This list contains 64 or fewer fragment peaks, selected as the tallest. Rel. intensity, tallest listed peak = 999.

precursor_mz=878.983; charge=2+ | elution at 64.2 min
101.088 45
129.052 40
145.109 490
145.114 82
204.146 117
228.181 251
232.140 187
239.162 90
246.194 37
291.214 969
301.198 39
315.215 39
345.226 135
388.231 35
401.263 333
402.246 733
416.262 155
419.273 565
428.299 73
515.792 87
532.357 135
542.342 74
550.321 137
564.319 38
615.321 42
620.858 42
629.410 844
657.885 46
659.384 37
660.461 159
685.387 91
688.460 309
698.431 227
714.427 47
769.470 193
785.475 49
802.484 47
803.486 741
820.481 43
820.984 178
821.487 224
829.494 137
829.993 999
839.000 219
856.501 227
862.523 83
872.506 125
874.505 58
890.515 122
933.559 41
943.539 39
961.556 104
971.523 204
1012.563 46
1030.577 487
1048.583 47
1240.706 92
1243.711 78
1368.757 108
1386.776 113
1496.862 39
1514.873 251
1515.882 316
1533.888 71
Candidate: [+144.1021]-SLAK[+144.1021]DSAS[+79.9663]PIQK[+144.1021] (confidence 99%)
Chemical formula: C65[13C]9H130N18[15N]3O25P | Calculated monoisotopic mass: 1755.9497 Da | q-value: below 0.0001 | Protein match: Treacle protein (Tcof1, O08784)
Matched peaks: cleaved tag = 145.109, a1 = 204.146, b1 = 232.140, y1 = 291.214, b2 = 345.226, internal-K[+144.1021]D = 388.231, y2-H2O = 401.263, y2-NH3 = 402.246, b3 = 416.262, y2 = 419.273, b8-H3PO4++ = 515.792, y3 = 532.357, b9-H3PO4++ = 564.319, b10-H3PO4++ = 620.858, y4 = 629.410, y10-H3PO4++ = 657.885, a4 = 660.461, b4 = 688.460, y5-H3PO4 = 698.431, y11-H3PO4++ = 714.427, y6-H3PO4 = 769.470, b5-H2O = 785.475, b5 = 803.486, p-H3PO4++ = 829.993, y7-H3PO4 = 856.501, a6 = 862.523, b6-H2O = 872.506, b6 = 890.515, a7 = 933.559, b7-H2O = 943.539, b7 = 961.556, y8-H3PO4 = 971.523, b8-H3PO4 = 1030.577, b10-H3PO4 = 1240.706

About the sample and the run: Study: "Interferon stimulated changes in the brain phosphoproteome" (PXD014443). The sample originates from Mus musculus. Conditions of this sample: material: primary astrocytes; extract: singly phosphorylated peptides; fraction: 2. Protease used: trypsin. Source instrument: Q Exactive.